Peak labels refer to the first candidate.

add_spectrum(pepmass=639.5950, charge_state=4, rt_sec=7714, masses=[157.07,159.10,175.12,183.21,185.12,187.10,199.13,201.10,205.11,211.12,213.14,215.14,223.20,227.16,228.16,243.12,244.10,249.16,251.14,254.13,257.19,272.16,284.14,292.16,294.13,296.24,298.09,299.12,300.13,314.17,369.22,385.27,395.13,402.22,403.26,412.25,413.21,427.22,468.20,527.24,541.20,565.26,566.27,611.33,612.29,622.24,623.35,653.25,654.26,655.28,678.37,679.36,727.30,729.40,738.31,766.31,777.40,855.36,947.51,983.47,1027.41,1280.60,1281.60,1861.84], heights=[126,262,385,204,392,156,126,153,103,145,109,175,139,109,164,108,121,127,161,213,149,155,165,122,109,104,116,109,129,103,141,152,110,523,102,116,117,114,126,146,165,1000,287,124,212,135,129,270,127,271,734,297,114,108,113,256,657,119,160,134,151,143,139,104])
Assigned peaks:
y1 175.12
y3 369.22
y3^2 185.12
y4 468.20
y5^2 300.13
y6 727.30
y7 855.36
y8 983.47
y11 1280.60
y15^3 565.26
b2 251.14
b6 653.25
b7 766.31
y2-H2O 294.13
a2 223.20
a7 738.31
y1-H2O or y2^2 157.07
b13-H2O^2 or b13-NH3^2 678.37
b6 M+1 654.26
y11 M+1 1281.60
Proposed peptide: HIGMVDLPLLSVPSLQQQMVGHR - 0.99
Calculated mass: 2554.3512 Da; Cleavages seen: 12 of 22; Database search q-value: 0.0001

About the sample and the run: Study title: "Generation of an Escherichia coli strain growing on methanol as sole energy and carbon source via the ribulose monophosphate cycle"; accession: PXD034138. Taxonomy: Escherichia coli. The study compares the proteome of an ancestral methanol-dependent Escherichia coli strain (BW25113 ΔfrmA ΔtpiA expressing mdh, hps and phi) grown on methanol plus pyruvate with that of an evolved synthetic methylotroph grown on methanol alone. Five biological replicate cultures per strain were harvested at mid-exponential phase and analysed by label-free proteomics. Cleaved with trypsin. The instrument in this experiment was Orbitrap Fusion Lumos. Fragment m/z values are accurate only to about 0.5.